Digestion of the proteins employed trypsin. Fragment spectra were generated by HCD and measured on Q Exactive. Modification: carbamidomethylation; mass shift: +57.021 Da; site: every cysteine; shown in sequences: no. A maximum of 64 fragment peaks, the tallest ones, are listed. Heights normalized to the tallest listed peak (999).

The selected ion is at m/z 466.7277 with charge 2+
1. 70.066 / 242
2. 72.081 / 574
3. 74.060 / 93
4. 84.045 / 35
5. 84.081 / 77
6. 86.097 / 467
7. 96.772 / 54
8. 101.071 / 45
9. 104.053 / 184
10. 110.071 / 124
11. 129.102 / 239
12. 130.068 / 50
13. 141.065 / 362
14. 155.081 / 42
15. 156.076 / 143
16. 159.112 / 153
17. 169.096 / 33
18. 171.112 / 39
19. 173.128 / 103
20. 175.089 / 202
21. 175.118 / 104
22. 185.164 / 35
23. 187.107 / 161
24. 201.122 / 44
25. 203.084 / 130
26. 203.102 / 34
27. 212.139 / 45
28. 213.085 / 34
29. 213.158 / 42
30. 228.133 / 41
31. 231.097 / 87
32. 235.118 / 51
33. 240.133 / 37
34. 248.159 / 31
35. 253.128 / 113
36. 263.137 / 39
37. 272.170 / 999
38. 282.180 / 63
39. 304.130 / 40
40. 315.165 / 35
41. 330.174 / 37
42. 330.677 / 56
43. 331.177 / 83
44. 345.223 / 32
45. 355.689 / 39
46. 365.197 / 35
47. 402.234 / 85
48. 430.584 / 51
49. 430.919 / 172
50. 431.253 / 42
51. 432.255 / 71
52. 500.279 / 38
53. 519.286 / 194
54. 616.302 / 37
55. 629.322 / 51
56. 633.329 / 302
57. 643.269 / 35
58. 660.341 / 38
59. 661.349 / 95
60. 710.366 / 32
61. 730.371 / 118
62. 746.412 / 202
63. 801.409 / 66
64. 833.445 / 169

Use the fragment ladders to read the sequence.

A neutral mass of 931.441 Da follows from the precursor at m/z 466.7277 with charge 2+.

y ions read from the C-terminal end; the starting point is water plus a proton (19.018):
y1 175.118: +156.100 = R
y2 272.170: +97.052 = P
y4 500.279: +228.109 = a gap consistent with D + L/I, or E + V, or M + P
y5 629.322: +129.043 = E
y6 730.371: +101.049 = T
y7 801.409: +71.038 = A
MH+ - last y ion: 131.04 = M

Take a proton (1.007) as the start and read the b series from the N-terminus:
b2 203.084: +202.077 = a gap consistent with A + M, or D + S, or T + T
b3 304.130: +101.046 = T

Sequence with mass gaps: MATE[gap 228.109]PR.

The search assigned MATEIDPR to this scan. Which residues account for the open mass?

ID accounts for the 228.109 gap (calc. 228.111).
Calculated mass 931.443 Da; observed 931.441 Da.

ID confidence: 99%
Peak assignments: [(272.170, "y2"), (86.097, "imm L/I"), (70.066, "imm P"), (175.089, "a2"), (104.053, "imm M"), (203.084, "b2"), (730.371, "y6"), (175.118, "y1"), (74.060, "imm T"), (801.409, "y7"), (629.322, "y5"), (304.130, "b3"), (500.279, "y4"), (84.045, "imm E-H2O"), (643.269, "b6-H2O"), (315.165, "y5(2+)")]